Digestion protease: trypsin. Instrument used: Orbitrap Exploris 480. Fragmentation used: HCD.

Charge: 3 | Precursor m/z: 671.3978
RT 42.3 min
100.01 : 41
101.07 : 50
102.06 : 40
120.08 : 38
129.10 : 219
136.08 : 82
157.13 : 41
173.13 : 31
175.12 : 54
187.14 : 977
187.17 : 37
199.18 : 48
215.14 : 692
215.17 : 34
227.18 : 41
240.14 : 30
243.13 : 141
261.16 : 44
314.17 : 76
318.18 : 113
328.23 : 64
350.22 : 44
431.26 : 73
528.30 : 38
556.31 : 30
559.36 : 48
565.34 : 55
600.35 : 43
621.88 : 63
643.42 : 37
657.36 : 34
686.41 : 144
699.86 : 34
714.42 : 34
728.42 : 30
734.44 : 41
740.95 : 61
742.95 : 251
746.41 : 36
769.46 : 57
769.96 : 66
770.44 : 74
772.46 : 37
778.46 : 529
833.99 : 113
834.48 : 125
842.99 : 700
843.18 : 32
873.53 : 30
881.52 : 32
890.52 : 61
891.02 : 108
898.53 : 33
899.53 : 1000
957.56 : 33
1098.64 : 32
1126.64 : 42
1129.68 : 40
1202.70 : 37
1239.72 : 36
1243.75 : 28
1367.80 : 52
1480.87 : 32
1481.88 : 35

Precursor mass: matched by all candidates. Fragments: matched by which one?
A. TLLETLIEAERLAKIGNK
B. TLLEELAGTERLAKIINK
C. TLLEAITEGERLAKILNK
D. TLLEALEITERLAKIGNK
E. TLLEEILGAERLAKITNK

Selected: D, TLLEALEITERLAKIGNK. Tally of matched b and y ions: 9 for A, 8 for B, 9 for C, 16 for D and 7 for E.

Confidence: almost certain, 99%
Fragment ions: 102.06 immonium E, 129.10 y1-H2O, 187.14 a2, 199.18 internal LL-CO, 215.14 b2, 227.18 internal LL, 243.13 internal LE, 261.16 y2, 314.17 internal LEA, 318.18 y3, 328.23 b3, 431.26 y4, 528.30 b5, 559.36 y5, 565.34 y10++, 621.88 y11++, 686.41 y12++, 734.44 y13-NH3++, 742.95 y13++, 769.46 y14-H2O++, 769.96 y14-NH3++, 770.44 b7, 778.46 y14++, 833.99 y15-H2O++, 834.48 y15-NH3++, 842.99 y15++, 890.52 y16-H2O++, 891.02 y16-NH3++, 899.53 y16++, 1129.68 y10